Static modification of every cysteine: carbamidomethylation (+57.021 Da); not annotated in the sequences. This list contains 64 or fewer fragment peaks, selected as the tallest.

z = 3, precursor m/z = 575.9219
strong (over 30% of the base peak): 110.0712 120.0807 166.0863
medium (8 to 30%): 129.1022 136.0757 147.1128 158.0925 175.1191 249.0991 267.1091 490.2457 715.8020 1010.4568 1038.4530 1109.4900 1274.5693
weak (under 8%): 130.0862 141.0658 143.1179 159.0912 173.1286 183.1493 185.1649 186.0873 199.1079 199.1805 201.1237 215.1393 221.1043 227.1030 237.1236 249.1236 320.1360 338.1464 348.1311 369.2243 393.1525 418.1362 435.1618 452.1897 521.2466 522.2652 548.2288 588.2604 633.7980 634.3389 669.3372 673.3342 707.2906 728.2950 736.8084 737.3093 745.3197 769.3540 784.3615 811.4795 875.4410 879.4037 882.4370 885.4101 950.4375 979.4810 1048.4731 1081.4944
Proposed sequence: NAEHPEYTDRFEAF [very strong, 99%]
Mods: none; Formula: C77H104N20O26; Precursor error: +0.5 ppm; Explained intensity: 58%; Bonds covered: 8 of 13; Peptide ends: one end was not made by the enzyme; Order taken from the database: N1-A2, E3-H4, P5-E6, R10-E12
Fragment ions: H immonium = 110.0712; F immonium = 120.0807; Y immonium = 136.0757; a2 = 158.0925; y1 = 166.0863; b2 = 186.0873; internal PE-CO = 199.1079; internal PE = 227.1030; y2 = 237.1236; internal EH-H2O = 249.0991; internal EH = 267.1091; internal AEH-H2O = 320.1360; internal AEH = 338.1464; b4-NH3 = 435.1618; b4 = 452.1897; y5 = 669.3372; b12-NH3^2 = 736.8084; b12-NH3^2 13C = 737.3093; b12^2 = 745.3197; y6 = 784.3615; y7 = 885.4101; y8 = 1048.4731; y10 = 1274.5693

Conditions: The proteins underwent trypsin digestion. Which instrument and fragmentation? Orbitrap Exploris 480 and HCD.